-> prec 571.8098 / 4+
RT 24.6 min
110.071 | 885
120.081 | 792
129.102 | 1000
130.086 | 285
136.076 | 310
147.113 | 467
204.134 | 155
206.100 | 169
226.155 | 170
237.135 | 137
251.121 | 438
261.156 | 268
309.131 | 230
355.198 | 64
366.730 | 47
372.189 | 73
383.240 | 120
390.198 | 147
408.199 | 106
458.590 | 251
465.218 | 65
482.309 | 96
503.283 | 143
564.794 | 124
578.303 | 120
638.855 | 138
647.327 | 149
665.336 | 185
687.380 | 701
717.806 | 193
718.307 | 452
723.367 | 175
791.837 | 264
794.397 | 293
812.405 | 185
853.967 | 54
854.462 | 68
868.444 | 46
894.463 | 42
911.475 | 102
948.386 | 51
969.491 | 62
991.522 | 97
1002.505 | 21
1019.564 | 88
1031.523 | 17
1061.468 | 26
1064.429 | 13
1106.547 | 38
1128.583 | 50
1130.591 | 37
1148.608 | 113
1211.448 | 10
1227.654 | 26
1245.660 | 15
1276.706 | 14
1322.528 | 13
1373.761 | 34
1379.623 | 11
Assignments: 110.071 is Imm-H; 120.081 is Imm-F; 129.102 is y1-H2O; 130.086 is y1-NH3; 147.113 is y1; 226.155 is int. PK; 237.135 is int. HV; 309.131 is b3; 355.198 is int. PKE; 366.730 is y6 2+; 383.240 is y3; 408.199 is b4; 458.590 is y12 3+; 465.218 is b5; 482.309 is y4; 578.303 is b6; 638.855 is y11 2+; 647.327 is b7-H2O; 665.336 is b7; 687.380 is y12 2+; 794.397 is b8-H2O; 812.405 is b8; 853.967 is y15 2+; 854.462 is y15 2+ 13C; 911.475 is b9; 1019.564 is y9; 1130.591 is y10-H2O; 1148.608 is y10; 1276.706 is y11; 1373.761 is y12
Top candidate: NGHVGISFVPKETGEHLVHVK
Confidence in the match: 99%
Other contenders: n/a
Chemical formula: C103H162N30O29; Calculated mass: 2283.2124 Da; Precursor mass error: -1.0 ppm; Cleavages seen: 14 of 20; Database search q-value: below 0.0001; Organism: Homo sapiens; Neutral mass: 2283.210 Da

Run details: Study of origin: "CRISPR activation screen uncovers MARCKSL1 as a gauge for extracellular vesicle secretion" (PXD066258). Origin (species): Homo sapiens. The study asks how cells balance plasma membrane budding and late endosome fusion in extracellular vesicle release, following up a CRISPRa screen that identified MARCKSL1 as a regulator of CD63 surface display. These runs are gel bands from TurboID proximity biotinylation pull-downs used to find MARCKSL1 interaction partners in human cells. Proteins were cut into peptides with trypsin. MS2 fragmentation method: HCD.